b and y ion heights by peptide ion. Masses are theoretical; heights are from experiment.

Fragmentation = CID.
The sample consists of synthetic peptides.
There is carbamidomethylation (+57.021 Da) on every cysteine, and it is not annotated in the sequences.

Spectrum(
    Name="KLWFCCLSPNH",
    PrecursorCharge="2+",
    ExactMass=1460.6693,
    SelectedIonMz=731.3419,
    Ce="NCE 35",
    data=[(242.186,6,"b2"),(270.120,11,"y2"),(367.172,46,"y3"),(368.186,9,"b5^2"),(428.266,18,"b3"),(444.179,6,"y7^2"),(454.204,31,"y4"),(504.743,2,"b7^2"),(517.713,2,"y8^2"),(548.259,3,"b8^2"),(567.289,17,"y5"),(575.334,17,"b4"),(596.786,3,"b9^2"),(610.752,8,"y9^2"),(653.807,6,"b10^2"),(667.294,26,"y10^2"),(735.365,2,"b5"),(887.350,33,"y7"),(895.395,9,"b6"),(1008.479,46,"b7"),(1034.418,67,"y8"),(1095.511,100,"b8"),(1192.564,9,"b9"),(1220.498,72,"y9"),(1306.607,67,"b10"),(1333.582,23,"y10")]
)

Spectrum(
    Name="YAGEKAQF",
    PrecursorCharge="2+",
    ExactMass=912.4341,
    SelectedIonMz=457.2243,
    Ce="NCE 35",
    data=[(166.086,15,"y1"),(235.108,43,"b2"),(292.129,3,"b3"),(294.145,2,"y2"),(310.656,4,"b6^2"),(365.182,1,"y3"),(374.685,10,"b7^2"),(375.693,4,"y7^2"),(421.172,5,"b4"),(493.277,5,"y4"),(549.267,2,"b5"),(620.304,9,"b6"),(622.320,3,"y5"),(679.341,100,"y6"),(748.362,32,"b7"),(750.378,11,"y7")]
)

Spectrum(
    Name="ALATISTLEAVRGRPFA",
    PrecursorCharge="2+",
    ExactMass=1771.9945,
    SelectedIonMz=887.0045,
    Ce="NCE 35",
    data=[(334.176,5,"y3"),(357.213,5,"b4"),(437.256,11,"y8^2"),(470.297,2,"b5"),(490.277,3,"y4"),(501.778,1,"y9^2"),(547.299,20,"y5"),(557.329,1,"b6"),(558.320,3,"y10^2"),(608.844,3,"y11^2"),(652.359,7,"y12^2"),(658.377,2,"b7"),(703.400,4,"y6"),(708.902,5,"y13^2"),(720.420,72,"b14^2"),(759.425,9,"y14^2"),(768.946,3,"b15^2"),(771.461,2,"b8"),(794.944,7,"y15^2"),(802.468,5,"y7"),(842.481,33,"b16^2"),(851.486,100,"y16^2"),(873.505,16,"y8"),(900.504,1,"b9"),(971.541,5,"b10"),(1002.548,4,"y9"),(1070.609,1,"b11"),(1115.632,3,"y10"),(1216.680,5,"y11"),(1226.710,17,"b12"),(1283.732,3,"b13"),(1303.712,8,"y12"),(1416.796,1,"y13"),(1439.833,2,"b14")]
)

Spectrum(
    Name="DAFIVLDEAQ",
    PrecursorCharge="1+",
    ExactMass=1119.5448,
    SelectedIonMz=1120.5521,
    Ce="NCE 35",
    data=[(447.224,1,"b4"),(546.292,4,"b5"),(659.376,8,"b6"),(774.403,7,"b7"),(787.420,1,"y7"),(903.446,34,"b8"),(974.483,100,"b9")]
)

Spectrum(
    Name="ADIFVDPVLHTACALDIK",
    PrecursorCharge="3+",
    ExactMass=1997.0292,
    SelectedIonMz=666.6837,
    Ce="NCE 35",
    data=[(260.197,3,"y2"),(300.155,8,"b3"),(360.191,1,"y6^2"),(447.224,7,"b4"),(514.763,2,"y9^2"),(546.292,13,"b5"),(554.295,2,"b10^2"),(559.345,1,"y5"),(571.305,1,"y10^2"),(604.819,40,"b11^2"),(640.338,4,"b12^2"),(719.376,3,"y6"),(720.353,2,"b13^2"),(726.879,55,"y13^2"),(755.872,1,"b14^2"),(776.414,75,"y14^2"),(849.948,100,"y15^2"),(869.927,3,"b16^2"),(906.490,15,"y16^2")]
)

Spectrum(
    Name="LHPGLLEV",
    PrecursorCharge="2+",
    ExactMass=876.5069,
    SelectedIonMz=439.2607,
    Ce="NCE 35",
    data=[(247.129,12,"y2"),(251.150,26,"b2"),(316.200,7,"b6^2"),(348.203,2,"b3"),(360.213,14,"y3"),(380.721,100,"b7^2"),(382.719,2,"y7^2"),(518.309,17,"b5"),(627.371,30,"y6"),(631.393,45,"b6"),(760.435,93,"b7")]
)

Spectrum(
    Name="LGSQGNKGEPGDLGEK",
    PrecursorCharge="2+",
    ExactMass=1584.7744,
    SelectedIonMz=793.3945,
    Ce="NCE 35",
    data=[(258.145,6,"b3"),(333.177,8,"y3"),(371.696,4,"b8^2"),(386.203,2,"b4"),(422.706,3,"y8^2"),(436.217,2,"b9^2"),(443.225,4,"b5"),(446.261,45,"y4"),(451.217,2,"y9^2"),(515.264,2,"y10^2"),(557.268,3,"b6"),(561.288,3,"y5"),(570.768,4,"b12^2"),(572.286,1,"y11^2"),(600.796,1,"y12^2"),(618.309,5,"y6"),(627.310,1,"b13^2"),(655.820,13,"b14^2"),(664.826,4,"y13^2"),(685.363,19,"b7"),(708.342,34,"y14^2"),(715.362,100,"y7"),(720.342,12,"b15^2"),(736.852,17,"y15^2"),(742.384,6,"b8"),(844.405,5,"y8"),(871.427,80,"b9"),(901.426,48,"y9"),(968.480,2,"b10"),(1025.501,4,"b11"),(1029.521,8,"y10"),(1140.528,49,"b12"),(1143.564,3,"y11"),(1200.585,11,"y12"),(1253.612,9,"b13"),(1310.634,4,"b14"),(1328.644,4,"y13"),(1439.676,9,"b15")]
)

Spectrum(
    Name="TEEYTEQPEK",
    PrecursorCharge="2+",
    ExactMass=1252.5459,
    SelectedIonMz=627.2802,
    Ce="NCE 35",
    data=[(231.098,27,"b2"),(276.155,3,"y2"),(360.140,16,"b3"),(366.182,2,"y6^2"),(373.208,46,"y3"),(447.714,2,"y7^2"),(501.267,22,"y4"),(512.235,6,"y8^2"),(523.203,21,"b4"),(576.756,7,"y9^2"),(731.357,53,"y6"),(753.294,14,"b6"),(881.352,30,"b7"),(894.420,49,"y7"),(978.405,2,"b8"),(1023.463,100,"y8"),(1107.448,8,"b9")]
)

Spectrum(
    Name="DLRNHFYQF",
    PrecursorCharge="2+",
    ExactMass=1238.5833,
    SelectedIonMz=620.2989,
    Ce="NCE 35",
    data=[(294.145,10,"y2"),(385.219,3,"b3"),(392.198,18,"b6^2"),(457.208,9,"y3"),(473.730,30,"b7^2"),(499.262,4,"b4"),(506.243,3,"y7^2"),(537.759,100,"b8^2"),(562.785,41,"y8^2"),(604.277,5,"y4"),(636.321,23,"b5"),(741.336,2,"y5"),(783.390,36,"b6"),(855.378,2,"y6"),(946.453,39,"b7"),(1011.480,1,"y7")]
)